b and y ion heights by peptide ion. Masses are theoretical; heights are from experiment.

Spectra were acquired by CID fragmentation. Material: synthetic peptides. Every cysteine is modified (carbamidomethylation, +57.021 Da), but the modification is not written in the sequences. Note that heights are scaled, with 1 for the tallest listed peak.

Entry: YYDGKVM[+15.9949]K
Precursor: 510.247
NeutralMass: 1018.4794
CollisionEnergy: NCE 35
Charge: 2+
MZ           Intensity    label
147.113      0.01         y1
294.148      0.03         y2
327.134      0.22         b2
347.184      0.06         y6(2+)
393.217      0.06         y3
428.715      0.17         y7(2+)
437.194      0.02         b7(2+)
442.161      0.14         b3
499.182      0.01         b4
521.312      0.02         y4
578.333      0.23         y5
627.277      0.02         b5
693.360      1.00         y6
726.346      0.04         b6
856.423      0.10         y7
873.381      0.06         b7
END

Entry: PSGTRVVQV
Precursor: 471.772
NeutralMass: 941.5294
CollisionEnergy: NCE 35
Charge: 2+
MZ           Intensity    label
185.092      0.07         b2
242.114      0.04         b3
246.145      0.08         y2
299.669      0.05         b6(2+)
343.161      0.01         b4
345.213      0.02         y3
349.203      0.06         b7(2+)
413.233      1.00         b8(2+)
444.282      0.02         y4
499.262      0.04         b5
598.331      0.09         b6
600.383      0.03         y5
697.399      0.36         b7
701.430      0.11         y6
758.452      0.20         y7
825.458      0.11         b8
845.484      0.14         y8
END

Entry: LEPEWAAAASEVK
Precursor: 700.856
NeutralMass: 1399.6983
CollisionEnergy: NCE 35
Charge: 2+
MZ           Intensity    label
243.134      0.03         b2
462.256      0.03         y4
533.293      0.02         y5
579.793      1.00         y11(2+)
604.330      0.04         y6
644.314      0.06         y12(2+)
655.309      0.06         b5
675.367      0.04         y7
726.346      0.02         b6
746.404      0.03         y8
797.383      0.01         b7
868.420      0.02         b8
932.484      0.04         y9
939.457      0.03         b9
1026.489     0.01         b10
1158.579     0.12         y11
1254.600     0.01         b12
END

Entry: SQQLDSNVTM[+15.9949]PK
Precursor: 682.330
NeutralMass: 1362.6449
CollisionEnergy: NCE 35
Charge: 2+
MZ           Intensity    label
216.098      0.16         b2
244.166      0.61         y2
344.156      0.27         b3
391.201      0.40         y3
457.241      0.26         b4
492.249      0.62         y4
572.267      0.22         b5
574.784      0.50         y10(2+)
591.317      0.18         y5
638.814      0.02         y11(2+)
659.299      0.08         b6
705.360      0.19         y6
773.342      0.05         b7
792.392      0.50         y7
872.411      0.30         b8
907.419      1.00         y8
973.458      0.22         b9
1020.503     0.60         y9
1120.494     0.90         b10
1148.562     0.56         y10
END

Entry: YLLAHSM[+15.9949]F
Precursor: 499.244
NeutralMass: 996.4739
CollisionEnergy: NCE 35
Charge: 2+
MZ           Intensity    label
166.086      0.07         y1
277.155      0.46         b2
313.122      0.01         y2
361.171      0.02         y6(2+)
390.239      0.07         b3
400.154      0.05         y3
416.705      0.13         b7(2+)
417.713      0.04         y7(2+)
461.276      0.02         b4
537.213      0.04         y4
598.335      0.04         b5
608.250      0.19         y5
685.367      0.01         b6
721.334      1.00         y6
832.402      0.13         b7
834.418      0.04         y7
END

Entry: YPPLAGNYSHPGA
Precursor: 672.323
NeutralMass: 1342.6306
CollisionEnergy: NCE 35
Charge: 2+
MZ           Intensity    label
244.129      0.13         y3
261.123      0.11         b2
316.145      0.02         y6(2+)
358.176      0.03         b3
373.167      0.03         y7(2+)
381.188      0.03         y4
401.678      0.02         y8(2+)
468.220      0.06         y5
471.260      0.12         b4
493.738      0.02         y10(2+)
542.297      0.73         b5
550.762      0.05         b10(2+)
590.791      0.94         y12(2+)
599.319      0.06         b6
627.799      0.11         b12(2+)
631.283      0.07         y6
713.362      0.03         b7
745.326      0.04         y7
802.348      0.31         y8
873.385      0.30         y9
876.425      0.02         b8
963.457      0.02         b9
986.469      0.06         y10
1083.522     1.00         y11
1100.516     0.28         b10
END

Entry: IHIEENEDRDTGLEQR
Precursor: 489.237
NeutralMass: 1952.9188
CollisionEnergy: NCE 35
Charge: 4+
MZ           Intensity    label
216.614      0.04         y3(2+)
251.150      0.01         b2
273.156      0.09         y4(2+)
301.666      0.02         y5(2+)
303.178      0.16         y2
311.663      0.02         b5(2+)
364.234      0.01         b3
368.685      0.06         b6(2+)
406.862      0.02         y10(3+)
432.220      0.57         y3
433.206      0.24         b7(2+)
444.876      0.04         y11(3+)
451.541      0.03         b11(3+)
470.548      0.04         b12(3+)
508.243      0.09         b13(3+)
545.304      0.40         y4
551.257      0.08         b14(3+)
568.770      0.02         b9(2+)
602.326      0.02         y5
609.789      0.14         y10(2+)
622.320      0.04         b5
626.284      0.02         b10(2+)
666.811      0.03         y11(2+)
676.807      0.07         b11(2+)
705.318      1.00         b12(2+)
736.362      0.02         b6
761.860      0.20         b13(2+)
END

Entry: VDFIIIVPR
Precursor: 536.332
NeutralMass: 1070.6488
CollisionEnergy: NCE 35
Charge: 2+
MZ           Intensity    label
175.119      0.02         y1
215.103      0.04         b2
272.172      0.30         y2
362.171      0.19         b3
371.240      0.53         y3
429.284      0.28         y7(2+)
475.255      0.47         b4
484.324      0.89         y4
486.797      0.01         y8(2+)
588.339      0.57         b5
597.408      1.00         y5
701.423      0.45         b6
710.492      0.18         y6
800.492      0.26         b7
857.561      0.15         y7
972.588      0.01         y8
END

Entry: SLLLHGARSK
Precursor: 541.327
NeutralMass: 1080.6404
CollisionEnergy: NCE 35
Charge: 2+
MZ           Intensity    label
201.123      0.22         b2
234.145      0.03         y2
314.207      0.46         b3
328.185      0.27         y6(2+)
384.727      0.26         y7(2+)
390.246      0.15         y3
424.759      0.08         b8(2+)
427.292      0.11         b4
441.269      0.50         y8(2+)
461.283      0.08         y4
468.275      0.10         b9(2+)
497.811      0.08         y9(2+)
518.305      0.75         y5
564.350      0.29         b5
621.372      0.06         b6
655.363      1.00         y6
692.409      0.05         b7
768.448      0.32         y7
848.510      0.15         b8
881.532      0.09         y8
935.542      0.05         b9
END

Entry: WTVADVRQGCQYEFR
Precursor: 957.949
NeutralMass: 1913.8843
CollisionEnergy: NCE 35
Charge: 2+
MZ           Intensity    label
322.187      0.09         y2
614.293      0.03         y4
622.285      0.01         y9(2+)
672.335      1.00         b6
729.333      0.03         y11(2+)
742.352      0.02         y5
828.436      0.04         b7
902.383      0.02         y6
1087.463     0.07         y8
1593.711     0.08         b13
1740.780     0.02         b14
END